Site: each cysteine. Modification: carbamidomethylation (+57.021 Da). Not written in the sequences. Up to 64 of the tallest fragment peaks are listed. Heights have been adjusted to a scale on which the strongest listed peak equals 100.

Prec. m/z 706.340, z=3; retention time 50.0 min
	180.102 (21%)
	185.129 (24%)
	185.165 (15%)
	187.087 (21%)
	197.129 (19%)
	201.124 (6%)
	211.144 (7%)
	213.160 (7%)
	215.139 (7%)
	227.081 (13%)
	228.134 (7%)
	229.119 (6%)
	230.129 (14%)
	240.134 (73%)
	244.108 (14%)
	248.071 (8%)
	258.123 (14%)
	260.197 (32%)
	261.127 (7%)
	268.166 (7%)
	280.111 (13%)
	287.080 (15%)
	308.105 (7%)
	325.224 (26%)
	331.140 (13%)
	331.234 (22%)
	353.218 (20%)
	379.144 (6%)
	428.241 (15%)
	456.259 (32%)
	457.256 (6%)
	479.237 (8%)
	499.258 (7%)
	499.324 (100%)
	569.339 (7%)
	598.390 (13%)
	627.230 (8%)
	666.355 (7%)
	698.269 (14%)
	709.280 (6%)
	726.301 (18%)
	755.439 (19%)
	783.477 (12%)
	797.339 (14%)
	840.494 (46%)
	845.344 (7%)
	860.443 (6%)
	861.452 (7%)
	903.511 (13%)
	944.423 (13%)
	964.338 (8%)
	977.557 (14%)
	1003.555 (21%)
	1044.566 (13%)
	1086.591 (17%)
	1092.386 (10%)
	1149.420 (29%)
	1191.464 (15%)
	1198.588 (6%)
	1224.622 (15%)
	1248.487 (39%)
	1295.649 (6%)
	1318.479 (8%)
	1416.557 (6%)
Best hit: LAWGSCFASCHGGQVPAAIK
ID confidence: 0.99
Modified residues: only the fixed ones
Molecular formula: C93H141N27O26S2
Calculated mass: 2115.9983 Da
Backbone bonds with an ion: 10 of 19
Species: Leishmania mexicana
Measured neutral mass: 2115.998 Da
Order not shown by the fragments: L1-A2, W3-F7, S9-C10, G13-Q14, P16-A17, I19-K20
Fragment annotation:
b2+	185.13
PAA internal	240.13
y2+	260.20
VPA internal	268.17
WGS internal	331.14
y3+	331.23
PAAI internal	353.22
CFA internal	379.14
y5+	499.32
y6+	598.39
y8+	783.48
y9+	840.49
y10+	977.56
y12+	1224.62
y13+	1295.65

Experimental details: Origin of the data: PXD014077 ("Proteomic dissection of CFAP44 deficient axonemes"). The sample comes from Leishmania mexicana MHOM/GT/2001/U1103. The sample: strain: MHOM/GT/2001/U1103 Cas9 T7; material: flagellar skeletons (axonemes) of promastigotes; genotype: parental (Cas9 T7); extract: detergent- and salt-insoluble flagellar skeleton fraction. The digesting enzyme was trypsin. Recorded with HCD fragmentation (instrument: Q Exactive).